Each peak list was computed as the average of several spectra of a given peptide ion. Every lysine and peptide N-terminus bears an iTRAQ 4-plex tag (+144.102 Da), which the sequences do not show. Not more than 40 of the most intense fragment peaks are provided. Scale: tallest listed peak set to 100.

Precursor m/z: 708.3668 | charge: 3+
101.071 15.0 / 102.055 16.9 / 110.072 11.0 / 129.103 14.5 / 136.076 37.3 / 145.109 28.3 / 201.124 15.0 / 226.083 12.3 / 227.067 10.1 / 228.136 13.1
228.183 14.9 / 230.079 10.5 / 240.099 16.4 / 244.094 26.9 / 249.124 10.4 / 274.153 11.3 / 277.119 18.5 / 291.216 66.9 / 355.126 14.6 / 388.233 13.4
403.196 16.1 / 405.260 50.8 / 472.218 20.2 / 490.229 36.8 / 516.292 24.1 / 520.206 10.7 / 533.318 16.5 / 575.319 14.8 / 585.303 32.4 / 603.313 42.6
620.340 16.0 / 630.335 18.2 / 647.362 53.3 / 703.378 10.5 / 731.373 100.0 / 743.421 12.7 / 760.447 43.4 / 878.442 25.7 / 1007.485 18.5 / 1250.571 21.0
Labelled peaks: 101.071: Q immonium | 102.055: E immonium | 145.109: intact tag | 201.124: int SL | 228.136: int LN | 244.094: int QD | 249.124: int FE-CO | 274.153: b1+ | 277.119: int FE | 291.216: y1+ | 388.233: y2-NH3+ | 403.196: b2+ | 405.260: y2+ | 472.218: b3-H2O+ | 490.229: b3+ | 516.292: y3-NH3+ | 520.206: int FEQD | 533.318: y3+ | 575.319: a4+ | 585.303: b4-H2O+ | 603.313: b4+ | 630.335: y4-NH3+ | 647.362: y4+ | 703.378: a5+ | 731.373: b5+ | 743.421: y5-NH3+ | 760.447: y5+ | 878.442: b6+ | 1007.485: b7+ | 1250.571: b9+
Possible identities:
1. EESLQFEQDILNQNK (99%)
Formula: C86[13C]6H147N23[15N]2O32
Calculated mass: 2122.0786 Da
Explained intensity: 84%
Bonds covered: 13 of 14

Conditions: Organism(s): Plasmodium falciparum. MS/MS fragmentation: HCD.